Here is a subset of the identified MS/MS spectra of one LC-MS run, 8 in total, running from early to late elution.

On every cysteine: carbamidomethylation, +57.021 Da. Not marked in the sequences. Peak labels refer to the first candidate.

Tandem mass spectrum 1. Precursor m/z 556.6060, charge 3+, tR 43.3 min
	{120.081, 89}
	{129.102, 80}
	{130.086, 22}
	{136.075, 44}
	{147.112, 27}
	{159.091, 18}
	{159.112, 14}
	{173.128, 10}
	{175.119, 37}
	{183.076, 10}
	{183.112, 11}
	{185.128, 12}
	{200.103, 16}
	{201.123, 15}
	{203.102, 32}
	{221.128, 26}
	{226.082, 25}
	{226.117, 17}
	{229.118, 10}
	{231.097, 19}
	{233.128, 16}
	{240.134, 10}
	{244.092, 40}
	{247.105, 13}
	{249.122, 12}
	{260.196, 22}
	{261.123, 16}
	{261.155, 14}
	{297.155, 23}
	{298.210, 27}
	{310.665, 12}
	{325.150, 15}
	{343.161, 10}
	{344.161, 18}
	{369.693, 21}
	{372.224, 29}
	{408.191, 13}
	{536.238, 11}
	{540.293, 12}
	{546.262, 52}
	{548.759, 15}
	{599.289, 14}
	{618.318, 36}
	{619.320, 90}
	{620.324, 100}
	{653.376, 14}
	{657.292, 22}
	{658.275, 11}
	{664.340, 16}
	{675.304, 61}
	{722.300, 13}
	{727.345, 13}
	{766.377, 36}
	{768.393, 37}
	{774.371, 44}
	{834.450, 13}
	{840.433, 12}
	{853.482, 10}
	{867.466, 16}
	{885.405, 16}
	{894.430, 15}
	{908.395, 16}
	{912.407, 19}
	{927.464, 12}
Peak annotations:
| m/z | ion |
|---|---|
| 147.112 | y1+ +K |
| 261.155 | y2+ +N |
| 546.262 | y5+ +GNN |
| 675.304 | y6+ +E |
| 774.371 | y7+ +V |
| 231.097 | b2+ +TE |
| 766.377 | b6+ |
| 894.430 | b7+ +Q |
| 129.102 | y1-H2O+ |
| 130.086 | y1-NH3+ |
| 657.292 | y6-H2O+ |
| 658.275 | y6-NH3+ |
| 885.405 | y8-NH3+ |
| 203.102 | a2+ |
| 408.191 | int PYF |
| 120.081 | immonium F |
| 136.075 | immonium Y |
ID: TEKPYFQVEGNNNK
Estimated probability: 0.99
Monoisotopic mass: 1666.7951 Da | Residues the ladder does not order: T1-E2, K3-F6, G10-N12

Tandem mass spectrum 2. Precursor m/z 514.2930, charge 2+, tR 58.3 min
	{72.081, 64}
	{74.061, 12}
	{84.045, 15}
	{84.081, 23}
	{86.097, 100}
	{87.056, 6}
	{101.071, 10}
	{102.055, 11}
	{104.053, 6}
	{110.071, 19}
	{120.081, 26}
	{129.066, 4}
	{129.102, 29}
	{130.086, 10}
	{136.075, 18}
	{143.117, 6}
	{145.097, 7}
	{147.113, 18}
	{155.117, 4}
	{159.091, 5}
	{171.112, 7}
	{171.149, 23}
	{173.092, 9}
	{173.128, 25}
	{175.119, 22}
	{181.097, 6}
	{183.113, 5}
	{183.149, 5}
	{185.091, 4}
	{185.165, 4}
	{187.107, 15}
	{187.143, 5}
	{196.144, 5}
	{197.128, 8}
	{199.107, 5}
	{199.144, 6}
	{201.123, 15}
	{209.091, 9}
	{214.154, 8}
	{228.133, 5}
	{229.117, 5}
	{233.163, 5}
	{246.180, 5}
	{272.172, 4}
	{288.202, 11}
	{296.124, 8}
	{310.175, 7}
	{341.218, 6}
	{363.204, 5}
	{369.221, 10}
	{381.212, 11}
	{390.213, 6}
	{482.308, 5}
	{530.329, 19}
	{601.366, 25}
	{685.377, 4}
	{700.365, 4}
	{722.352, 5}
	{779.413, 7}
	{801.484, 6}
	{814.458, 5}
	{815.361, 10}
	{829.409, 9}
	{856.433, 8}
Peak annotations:
| m/z | ion |
|---|---|
| 147.113 | y1+ +K |
| 246.180 | y2+ +V |
| 530.329 | y5+ +GVQ |
| 601.366 | y6+ +A |
| 801.484 | y8+ +SL |
| 129.102 | y1-H2O+ |
| 130.086 | y1-NH3+ |
| 209.091 | b2-H2O+ |
| 296.124 | b3-H2O+ |
| 102.055 | a1+ |
| 199.107 | a2+ |
| 228.133 | int AGV |
| 341.218 | int LAGV |
| 72.081 | immonium V |
| 84.045 | immonium E-H2O |
| 84.081 | immonium K-NH3 |
| 86.097 | immonium L/I |
| 101.071 | immonium Q |
ID: EPSLAGVQVK
Estimated probability: 0.99
Monoisotopic mass: 1026.5710 Da | Residues the ladder does not order: E1-P2, S3-L4, G6-Q8

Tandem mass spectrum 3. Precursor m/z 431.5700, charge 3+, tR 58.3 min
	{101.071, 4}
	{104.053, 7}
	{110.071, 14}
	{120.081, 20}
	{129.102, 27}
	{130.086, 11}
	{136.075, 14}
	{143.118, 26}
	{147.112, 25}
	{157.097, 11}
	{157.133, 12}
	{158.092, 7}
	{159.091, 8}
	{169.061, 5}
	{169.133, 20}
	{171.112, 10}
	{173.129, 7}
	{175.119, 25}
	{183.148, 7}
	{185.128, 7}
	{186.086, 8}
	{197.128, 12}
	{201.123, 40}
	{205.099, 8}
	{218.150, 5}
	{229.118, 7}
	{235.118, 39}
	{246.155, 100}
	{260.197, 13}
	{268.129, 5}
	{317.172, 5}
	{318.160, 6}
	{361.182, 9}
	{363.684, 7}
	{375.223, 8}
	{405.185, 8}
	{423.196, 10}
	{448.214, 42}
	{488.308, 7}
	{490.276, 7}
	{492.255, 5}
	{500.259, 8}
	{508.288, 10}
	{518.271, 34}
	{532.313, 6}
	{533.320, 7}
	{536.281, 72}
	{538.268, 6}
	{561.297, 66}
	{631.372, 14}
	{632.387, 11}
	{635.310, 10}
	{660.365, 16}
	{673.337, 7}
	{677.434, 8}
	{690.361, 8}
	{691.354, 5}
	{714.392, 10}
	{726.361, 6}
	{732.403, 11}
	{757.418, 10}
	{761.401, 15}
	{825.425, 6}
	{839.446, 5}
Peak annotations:
| m/z | ion |
|---|---|
| 175.119 | y1+ +R |
| 246.155 | y2+ +A |
| 361.182 | y3+ +D |
| 448.214 | y4+ +S |
| 561.297 | y5+ +I |
| 660.365 | y6+ +V |
| 757.418 | y7+ +P |
| 235.118 | b2+ +HP |
| 423.196 | b4+ +ST |
| 536.281 | b5+ +L |
| 317.172 | b6++ +P |
| 732.403 | b7+ +V |
| 158.092 | y1-NH3+ |
| 405.185 | b4-H2O+ |
| 518.271 | b5-H2O+ |
| 714.392 | b7-H2O+ |
| 508.288 | a5+ |
| 169.133 | int PV-CO |
| 173.129 | int IS-CO |
| 197.128 | int PV |
| 201.123 | int IS |
| 110.071 | immonium H |
ID: HPSTLPVISDAR
Estimated probability: 0.99
Monoisotopic mass: 1291.6884 Da | Residues the ladder does not order: H1-P2, S3-T4

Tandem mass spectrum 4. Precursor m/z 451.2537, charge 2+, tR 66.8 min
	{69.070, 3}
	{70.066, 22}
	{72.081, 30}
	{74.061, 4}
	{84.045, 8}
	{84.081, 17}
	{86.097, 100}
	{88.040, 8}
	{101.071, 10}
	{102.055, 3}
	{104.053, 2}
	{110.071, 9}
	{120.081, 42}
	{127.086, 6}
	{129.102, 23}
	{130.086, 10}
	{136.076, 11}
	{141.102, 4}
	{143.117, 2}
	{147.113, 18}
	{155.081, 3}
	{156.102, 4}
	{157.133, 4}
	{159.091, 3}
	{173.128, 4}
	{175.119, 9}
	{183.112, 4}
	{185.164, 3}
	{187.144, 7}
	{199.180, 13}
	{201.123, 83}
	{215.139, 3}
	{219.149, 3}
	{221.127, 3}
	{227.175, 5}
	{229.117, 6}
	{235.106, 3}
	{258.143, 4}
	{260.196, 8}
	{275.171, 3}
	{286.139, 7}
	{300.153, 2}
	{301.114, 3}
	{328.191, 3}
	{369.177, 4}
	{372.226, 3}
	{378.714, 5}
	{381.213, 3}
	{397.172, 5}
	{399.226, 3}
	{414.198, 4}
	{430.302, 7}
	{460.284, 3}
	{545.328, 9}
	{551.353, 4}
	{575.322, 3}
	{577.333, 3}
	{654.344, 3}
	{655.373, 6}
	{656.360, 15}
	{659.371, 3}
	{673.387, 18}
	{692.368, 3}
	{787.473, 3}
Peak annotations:
| m/z | ion |
|---|---|
| 147.113 | y1+ +K |
| 260.196 | y2+ +L |
| 430.302 | y4+ +GL |
| 545.328 | y5+ +D |
| 673.387 | y6+ +Q |
| 229.117 | b2+ +DI |
| 129.102 | y1-H2O+ |
| 130.086 | y1-NH3+ |
| 655.373 | y6-H2O+ |
| 656.360 | y6-NH3+ |
| 328.191 | y6-H2O++ |
| 88.040 | a1+ |
| 201.123 | a2+ |
| 199.180 | int LL-CO |
| 227.175 | int LL |
| 286.139 | int DGL |
| 301.114 | int QDG |
| 399.226 | int DGLL |
| 414.198 | int IQDG |
| 84.045 | immonium Q-NH3 |
| 84.081 | immonium K-NH3 |
| 86.097 | immonium L/I |
| 101.071 | immonium Q |
ID: DIQDGLLK
Estimated probability: 0.99
Monoisotopic mass: 900.4916 Da | Residues the ladder does not order: D1-I2, G5-L6

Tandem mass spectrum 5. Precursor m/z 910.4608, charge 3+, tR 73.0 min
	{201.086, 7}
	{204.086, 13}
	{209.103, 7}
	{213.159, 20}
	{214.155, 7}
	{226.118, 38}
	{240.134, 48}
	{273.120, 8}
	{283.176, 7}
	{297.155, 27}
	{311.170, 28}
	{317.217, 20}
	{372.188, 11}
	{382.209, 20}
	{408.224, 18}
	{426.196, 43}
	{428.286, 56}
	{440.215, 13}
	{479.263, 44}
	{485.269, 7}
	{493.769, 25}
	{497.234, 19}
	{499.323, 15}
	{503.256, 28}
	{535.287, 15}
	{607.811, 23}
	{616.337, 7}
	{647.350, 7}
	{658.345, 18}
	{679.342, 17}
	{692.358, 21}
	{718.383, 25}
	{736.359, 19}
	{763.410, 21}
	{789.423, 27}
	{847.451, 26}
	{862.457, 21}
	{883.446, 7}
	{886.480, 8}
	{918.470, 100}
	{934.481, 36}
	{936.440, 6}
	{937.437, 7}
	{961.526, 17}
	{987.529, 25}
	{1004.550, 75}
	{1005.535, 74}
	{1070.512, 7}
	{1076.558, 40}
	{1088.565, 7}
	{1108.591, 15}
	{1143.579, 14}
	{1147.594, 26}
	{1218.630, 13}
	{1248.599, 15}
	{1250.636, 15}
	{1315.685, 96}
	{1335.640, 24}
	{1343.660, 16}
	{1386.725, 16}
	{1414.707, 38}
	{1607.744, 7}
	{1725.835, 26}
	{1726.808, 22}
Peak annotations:
| m/z | ion |
|---|---|
| 317.217 | y3+ +AVK |
| 847.451 | y8+ |
| 934.481 | y9+ +S |
| 1076.558 | y11+ +AA |
| 1147.594 | y12+ +A |
| 1218.630 | y13+ +A |
| 1315.685 | y14+ +P |
| 658.345 | y14++ |
| 1386.725 | y15+ +A |
| 240.134 | b3+ +APA |
| 408.224 | b5+ +PA |
| 479.263 | b6+ +A |
| 647.350 | b8+ +PA |
| 718.383 | b9+ +A |
| 789.423 | b10+ +A |
| 918.470 | b11+ +E |
| 1143.579 | b13+ +PQ |
| 1343.660 | b15+ +AE |
| 1414.707 | b16+ +A |
| 201.086 | int AE |
| 226.118 | int PQ |
| 297.155 | int PQA |
| 311.170 | int APAA |
| 382.209 | int PAAAA |
| 426.196 | int AEPQ |
| 440.215 | int PAAAE |
| 497.234 | int PQAEA |
ID: APAPAAPAAAEPQAEAPAAAASSEQSVAVK
Estimated probability: 0.98
Monoisotopic mass: 2728.3668 Da | Residues the ladder does not order: A1-A3, P4-A5, P7-A8, P12-Q13, A14-E15, S23-V27, A28-K30

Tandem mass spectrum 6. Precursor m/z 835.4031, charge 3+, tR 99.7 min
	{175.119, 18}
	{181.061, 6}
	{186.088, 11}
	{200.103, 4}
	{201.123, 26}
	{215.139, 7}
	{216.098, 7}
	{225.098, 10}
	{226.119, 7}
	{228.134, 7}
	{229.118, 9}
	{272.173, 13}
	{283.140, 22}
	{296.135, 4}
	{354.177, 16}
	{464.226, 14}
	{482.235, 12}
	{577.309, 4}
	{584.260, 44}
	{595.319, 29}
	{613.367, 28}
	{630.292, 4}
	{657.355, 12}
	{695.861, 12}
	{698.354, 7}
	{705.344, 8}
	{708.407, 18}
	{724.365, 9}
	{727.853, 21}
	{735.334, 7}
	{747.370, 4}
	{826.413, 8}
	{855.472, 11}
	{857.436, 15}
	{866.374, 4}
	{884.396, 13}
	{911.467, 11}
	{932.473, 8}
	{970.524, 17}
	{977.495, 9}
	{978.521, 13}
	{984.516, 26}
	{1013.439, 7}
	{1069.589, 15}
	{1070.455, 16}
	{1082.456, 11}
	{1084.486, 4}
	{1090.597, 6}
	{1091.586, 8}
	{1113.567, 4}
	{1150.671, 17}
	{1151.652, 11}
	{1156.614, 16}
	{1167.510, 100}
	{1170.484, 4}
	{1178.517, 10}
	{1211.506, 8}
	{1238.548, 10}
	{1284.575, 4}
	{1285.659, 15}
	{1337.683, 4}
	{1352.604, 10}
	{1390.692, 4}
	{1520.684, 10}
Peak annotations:
| m/z | ion |
|---|---|
| 175.119 | y1+ +R |
| 724.365 | y6+ |
| 884.396 | y7+ +C |
| 1013.439 | y8+ +E |
| 1070.455 | y9+ +G |
| 1167.510 | y10+ +P |
| 584.260 | y10++ |
| 1238.548 | y11+ +A |
| 1352.604 | y12+ +N |
| 1520.684 | y14+ +PA |
| 225.098 | b2+ +SH |
| 296.135 | b3+ +A |
| 482.235 | b5+ +SV |
| 595.319 | b6+ +I |
| 708.407 | b7+ +I |
| 855.472 | b8+ +F |
| 984.516 | b9+ +E |
| 1337.683 | b13+ |
| 354.177 | y6-NH3++ |
| 866.374 | y7-H2O+ |
| 464.226 | b5-H2O+ |
| 577.309 | b6-H2O+ |
| 186.088 | int AN |
| 226.119 | int APG |
| 283.140 | int PAN |
ID: SHASVIIFEPANAPGECSGYIER
Estimated probability: 0.99
Monoisotopic mass: 2503.1802 Da | Residues the ladder does not order: S1-H2, S4-V5, P10-A11, S18-E22
Looks chimeric with: WAQESVIEDPELVR, 2+, precursor 835.92. Ions: y5+ 613.367, y7+ 857.436, y8+ 970.524, y9+ 1069.589, y10+ 1156.614, b11+ 1284.575, y11+ 1285.659

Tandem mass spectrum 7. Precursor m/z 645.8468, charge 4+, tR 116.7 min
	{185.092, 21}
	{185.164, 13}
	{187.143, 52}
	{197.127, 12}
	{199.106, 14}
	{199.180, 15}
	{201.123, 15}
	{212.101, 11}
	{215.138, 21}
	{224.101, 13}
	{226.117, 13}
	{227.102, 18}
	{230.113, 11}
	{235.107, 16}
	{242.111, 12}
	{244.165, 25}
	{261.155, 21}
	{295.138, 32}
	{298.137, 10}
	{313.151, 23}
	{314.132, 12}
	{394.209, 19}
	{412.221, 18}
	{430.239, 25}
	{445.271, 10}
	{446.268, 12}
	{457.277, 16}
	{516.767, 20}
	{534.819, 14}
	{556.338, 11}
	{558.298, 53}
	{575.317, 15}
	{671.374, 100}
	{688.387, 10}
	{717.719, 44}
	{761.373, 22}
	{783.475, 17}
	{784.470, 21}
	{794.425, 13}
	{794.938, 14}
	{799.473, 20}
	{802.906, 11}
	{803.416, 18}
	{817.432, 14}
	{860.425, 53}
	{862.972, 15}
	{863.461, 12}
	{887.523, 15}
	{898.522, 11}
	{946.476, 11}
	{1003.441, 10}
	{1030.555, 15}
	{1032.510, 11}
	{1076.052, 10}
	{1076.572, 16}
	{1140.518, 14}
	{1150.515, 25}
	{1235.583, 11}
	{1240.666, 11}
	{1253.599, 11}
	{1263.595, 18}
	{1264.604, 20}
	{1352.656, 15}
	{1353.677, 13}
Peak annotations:
| m/z | ion |
|---|---|
| 261.155 | y2+ +NK |
| 445.271 | y4+ +AL |
| 671.374 | y6+ +PE |
| 799.473 | y7+ +K |
| 898.522 | y8+ +V |
| 534.819 | y10++ +GL |
| 1240.666 | y12+ +GD |
| 794.425 | y15++ +SFI |
| 862.972 | y16++ +H |
| 717.719 | y20+++ |
| 230.113 | b3+ +AGT |
| 212.101 | b3-H2O+ |
| 313.151 | b4-H2O+ |
| 412.221 | b5-H2O+ |
| 298.137 | int PEA |
| 314.132 | int PES |
ID: AGTTVPESIHSFIGDGLVKPEALNK
Estimated probability: 0.90
Monoisotopic mass: 2579.3595 Da | Residues the ladder does not order: A1-T3, T4-V5, P6-I9, S11-I13, G14-D15, G16-L17, P20-E21, A22-L23, N24-K25
Looks chimeric with: TLDSWRDEFLIQASPR, 3+, precursor 645.33. Ions: b2+ 215.138, y4+ 430.239, y5+ 558.298, y7+ 784.470, b8+ 1003.441, b9+ 1150.515, b10+ 1263.595

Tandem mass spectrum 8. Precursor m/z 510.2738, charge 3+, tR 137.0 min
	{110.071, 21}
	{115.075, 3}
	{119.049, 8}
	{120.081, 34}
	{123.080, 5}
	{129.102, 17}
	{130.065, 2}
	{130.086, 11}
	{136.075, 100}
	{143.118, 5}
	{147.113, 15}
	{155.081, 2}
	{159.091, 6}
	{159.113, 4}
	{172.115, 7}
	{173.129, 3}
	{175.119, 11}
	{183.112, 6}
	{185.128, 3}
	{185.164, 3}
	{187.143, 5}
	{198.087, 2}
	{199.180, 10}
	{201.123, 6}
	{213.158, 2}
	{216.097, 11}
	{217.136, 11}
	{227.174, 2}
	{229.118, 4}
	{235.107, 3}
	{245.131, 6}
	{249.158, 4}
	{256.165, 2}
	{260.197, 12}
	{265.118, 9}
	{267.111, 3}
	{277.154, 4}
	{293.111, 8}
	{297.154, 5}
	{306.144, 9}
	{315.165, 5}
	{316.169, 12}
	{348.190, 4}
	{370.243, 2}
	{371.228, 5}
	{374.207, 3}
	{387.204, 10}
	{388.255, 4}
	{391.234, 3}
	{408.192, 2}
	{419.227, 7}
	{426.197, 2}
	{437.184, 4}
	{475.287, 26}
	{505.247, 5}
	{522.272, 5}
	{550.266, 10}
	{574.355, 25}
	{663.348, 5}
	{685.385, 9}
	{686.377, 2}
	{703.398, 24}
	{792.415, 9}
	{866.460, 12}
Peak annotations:
| m/z | ion |
|---|---|
| 147.113 | y1+ +K |
| 260.197 | y2+ +L |
| 388.255 | y3+ +Q |
| 475.287 | y4+ +S |
| 574.355 | y5+ +V |
| 703.398 | y6+ +E |
| 866.460 | y7+ +Y |
| 245.131 | b2+ +ML |
| 316.169 | b3+ +A |
| 387.204 | b4+ +A |
| 550.266 | b5+ +Y |
| 663.348 | b6+ +L |
| 129.102 | y1-H2O+ |
| 130.086 | y1-NH3+ |
| 370.243 | y3-H2O+ |
| 371.228 | y3-NH3+ |
| 685.385 | y6-H2O+ |
| 686.377 | y6-NH3+ |
| 217.136 | a2+ |
| 522.272 | a5+ |
| 185.128 | int LA |
| 198.087 | int SQ-H2O |
| 201.123 | int EV-CO |
| 216.097 | int SQ |
| 229.118 | int EV |
| 235.107 | int AY |
| 249.158 | int YL-CO |
| 256.165 | int LAA |
| 265.118 | int YE-CO |
| 277.154 | int YL |
| 293.111 | int YE |
| 297.154 | int VSQ-H2O |
| 306.144 | int AAY |
| 315.165 | int VSQ |
| 348.190 | int AYL |
| 419.227 | int LAAY |
| 136.075 | immonium Y |
ID: MLAAYLYEVSQLK
Estimated probability: 0.99
Monoisotopic mass: 1527.8007 Da | Residues the ladder does not order: M1-L2

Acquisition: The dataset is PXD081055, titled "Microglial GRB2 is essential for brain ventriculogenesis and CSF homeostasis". Origin (species): Mus musculus. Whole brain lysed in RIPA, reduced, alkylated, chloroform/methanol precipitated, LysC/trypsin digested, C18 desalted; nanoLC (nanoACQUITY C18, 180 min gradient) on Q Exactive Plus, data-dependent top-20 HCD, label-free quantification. Conditions of this sample: material: whole brain; genotype: wild type (Grb2 fl/fl control). The peptides result from digestion with trypsin. The spectra come from Q Exactive Plus, and fragmentation was by HCD.